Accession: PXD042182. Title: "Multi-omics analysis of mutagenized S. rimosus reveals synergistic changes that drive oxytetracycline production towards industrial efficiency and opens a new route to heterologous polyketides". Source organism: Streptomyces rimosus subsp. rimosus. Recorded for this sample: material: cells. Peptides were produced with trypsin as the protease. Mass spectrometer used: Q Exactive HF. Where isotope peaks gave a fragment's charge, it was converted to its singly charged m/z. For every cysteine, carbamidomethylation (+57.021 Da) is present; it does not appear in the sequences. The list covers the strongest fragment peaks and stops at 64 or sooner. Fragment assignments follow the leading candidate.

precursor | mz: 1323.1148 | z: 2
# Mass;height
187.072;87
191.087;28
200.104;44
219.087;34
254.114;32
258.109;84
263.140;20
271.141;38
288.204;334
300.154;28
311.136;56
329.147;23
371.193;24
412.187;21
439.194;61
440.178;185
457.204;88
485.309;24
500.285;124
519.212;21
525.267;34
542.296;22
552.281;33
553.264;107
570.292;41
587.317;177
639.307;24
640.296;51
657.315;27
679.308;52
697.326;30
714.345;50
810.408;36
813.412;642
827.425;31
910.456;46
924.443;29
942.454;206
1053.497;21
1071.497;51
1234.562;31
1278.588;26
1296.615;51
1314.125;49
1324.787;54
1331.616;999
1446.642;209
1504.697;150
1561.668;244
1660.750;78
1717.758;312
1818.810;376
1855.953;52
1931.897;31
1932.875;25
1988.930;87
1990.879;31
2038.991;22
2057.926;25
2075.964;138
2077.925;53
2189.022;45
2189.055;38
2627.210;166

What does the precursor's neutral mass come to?
The value is 2644.215 Da, the product of (m/z − 1.00728) and 2.

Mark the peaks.
1331.616 y11, 813.412 y7, 1818.810 y16, 288.204 y2, 1717.758 y15, 1561.668 y13, 1446.642 y12, 942.454 y8, 440.178 b5-NH3, 587.317 y5, 2075.964 y19, 500.285 y4, 553.264 b6-NH3, 457.204 b5, 1988.930 y18, 187.072 GE internal, 258.109 AGE internal, 1660.750 y14, 439.194 b5-H2O, 311.136 b4-NH3, 640.296 b7-NH3, 1071.497 y9, 1296.615 b14-H2O, 714.345 b8, 2189.022 y20, 200.104 b2, 570.292 b6, 271.141 b3, 810.408 b9-NH3, 552.281 b6-H2O, 254.114 b3-NH3, 1931.897 y17, 1234.562 y10, 827.425 b9, 924.443 y8-H2O, 300.154 GEI internal, 2057.926 y19-H2O, 371.193 AGEI internal, 639.307 b7-H2O, 329.147 AAGE internal, 542.296 a6, 519.212 PYEE internal, 1053.497 y9-H2O

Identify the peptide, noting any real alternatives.
QAAGEISGLTGVDDPYEEPESPDLR, 99%

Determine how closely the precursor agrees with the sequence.
The calculated m/z equals 1323.1143; accordingly, the error equals +0.4 ppm.